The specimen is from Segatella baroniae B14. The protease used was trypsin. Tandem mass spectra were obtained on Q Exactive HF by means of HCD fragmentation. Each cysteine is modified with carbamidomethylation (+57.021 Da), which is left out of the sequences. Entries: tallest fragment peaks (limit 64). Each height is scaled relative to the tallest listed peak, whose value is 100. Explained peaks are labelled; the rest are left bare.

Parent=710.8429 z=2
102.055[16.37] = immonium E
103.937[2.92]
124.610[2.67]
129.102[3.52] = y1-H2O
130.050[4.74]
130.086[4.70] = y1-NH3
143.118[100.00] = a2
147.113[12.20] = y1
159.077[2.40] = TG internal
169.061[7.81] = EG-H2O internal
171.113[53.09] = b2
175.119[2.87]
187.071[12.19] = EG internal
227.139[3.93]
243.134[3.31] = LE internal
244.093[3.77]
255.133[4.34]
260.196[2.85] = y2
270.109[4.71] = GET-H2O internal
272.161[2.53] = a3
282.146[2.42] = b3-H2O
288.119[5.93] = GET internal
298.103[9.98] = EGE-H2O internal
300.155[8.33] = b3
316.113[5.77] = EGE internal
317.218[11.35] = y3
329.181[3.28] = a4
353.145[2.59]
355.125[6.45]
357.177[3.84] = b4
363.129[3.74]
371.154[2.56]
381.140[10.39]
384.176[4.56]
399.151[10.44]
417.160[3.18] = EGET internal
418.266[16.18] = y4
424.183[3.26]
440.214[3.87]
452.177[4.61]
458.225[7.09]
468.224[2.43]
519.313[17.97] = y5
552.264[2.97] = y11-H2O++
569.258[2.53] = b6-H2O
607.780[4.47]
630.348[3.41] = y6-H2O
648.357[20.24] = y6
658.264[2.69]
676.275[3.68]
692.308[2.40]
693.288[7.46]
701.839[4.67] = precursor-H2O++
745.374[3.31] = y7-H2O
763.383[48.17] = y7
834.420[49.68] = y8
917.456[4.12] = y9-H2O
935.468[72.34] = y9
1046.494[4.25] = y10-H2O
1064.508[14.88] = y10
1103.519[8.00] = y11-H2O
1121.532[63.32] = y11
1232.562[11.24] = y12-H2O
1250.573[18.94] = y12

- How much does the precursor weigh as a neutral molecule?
  First m/z − 1.00728, then × 2: 1419.671 Da.

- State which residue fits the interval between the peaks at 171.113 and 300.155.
  The step is 129.042; glutamate (E) has residue mass 129.043 and matches it.

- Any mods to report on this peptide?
  The answer is no.

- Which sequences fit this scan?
  1) GLEGETADETTGIK (almost certain, 99%)

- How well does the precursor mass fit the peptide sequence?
  From the calculated m/z, 710.8437, an error of -1.2 ppm follows.